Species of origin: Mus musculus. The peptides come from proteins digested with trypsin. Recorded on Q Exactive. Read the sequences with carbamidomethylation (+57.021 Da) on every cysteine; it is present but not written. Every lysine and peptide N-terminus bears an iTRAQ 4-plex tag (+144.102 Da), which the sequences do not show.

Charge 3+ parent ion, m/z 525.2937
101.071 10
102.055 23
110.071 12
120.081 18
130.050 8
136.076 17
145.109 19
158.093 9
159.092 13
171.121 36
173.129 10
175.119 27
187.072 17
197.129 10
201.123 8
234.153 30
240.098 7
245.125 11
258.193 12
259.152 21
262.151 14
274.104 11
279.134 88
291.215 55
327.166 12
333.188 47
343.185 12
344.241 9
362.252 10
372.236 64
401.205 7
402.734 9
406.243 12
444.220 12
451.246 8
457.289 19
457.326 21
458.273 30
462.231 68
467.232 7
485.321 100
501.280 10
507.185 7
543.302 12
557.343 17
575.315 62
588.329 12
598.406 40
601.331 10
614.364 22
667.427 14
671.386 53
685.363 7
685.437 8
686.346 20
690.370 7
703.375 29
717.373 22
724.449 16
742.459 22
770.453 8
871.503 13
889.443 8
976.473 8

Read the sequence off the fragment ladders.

A neutral mass of 1572.859 Da follows from the precursor at m/z 525.2937 with charge 3+.

Stepping through the y ions from the C-terminus, beginning from water plus a proton (19.018):
y1 175.119: +156.101 = R
y2 262.151: +87.032 = S
y3 333.188: +71.037 = A
y4 462.231: +129.043 = E
y5 575.315: +113.084 = L/I
y6 703.375: +128.060 = Q
y ion 889.443: +186.068 = possibly W, or A + D, or E + G (order not shown)
y ion 976.473: +87.030 = S
From the last y ion to the whole peptide (MH+): 597.39 = a gap (residues unknown)

The b series goes from the N-terminus, and its starting value is a proton (1.007):
b1 259.152: +258.145 = N with the terminal +144.10
b2 372.236: +113.084 = L/I
b3 485.321: +113.085 = L/I
b4 598.406: +113.085 = L/I
b5 685.437: +87.031 = S
b6 742.459: +57.022 = G
b7 871.503: +129.044 = E

The spectrum is assigned to NLLLSGEQLEASR, calculated mass 1572.859 Da. Note that the steps do not separate L from I.

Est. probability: 99%
Fragment annotation: 101.071 [Imm-Q], 102.055 [Imm-E], 145.109 [cleaved tag], 158.093 [y1-NH3], 173.129 [internal-LS-CO], 175.119 [y1], 187.072 [internal-GE], 201.123 [internal-LS], 245.125 [y2-NH3], 259.152 [b1], 262.151 [y2], 274.104 [internal-SGE], 333.188 [y3], 343.185 [y6-H2O++], 344.241 [a2], 372.236 [b2], 401.205 [internal-LEAS], 444.220 [y4-H2O], 457.326 [a3], 462.231 [y4], 485.321 [b3], 575.315 [y5], 598.406 [b4], 667.427 [b5-H2O], 685.363 [y6-H2O], 685.437 [b5], 686.346 [y6-NH3], 703.375 [y6], 724.449 [b6-H2O], 742.459 [b6], 871.503 [b7], 889.443 [y8], 976.473 [y9]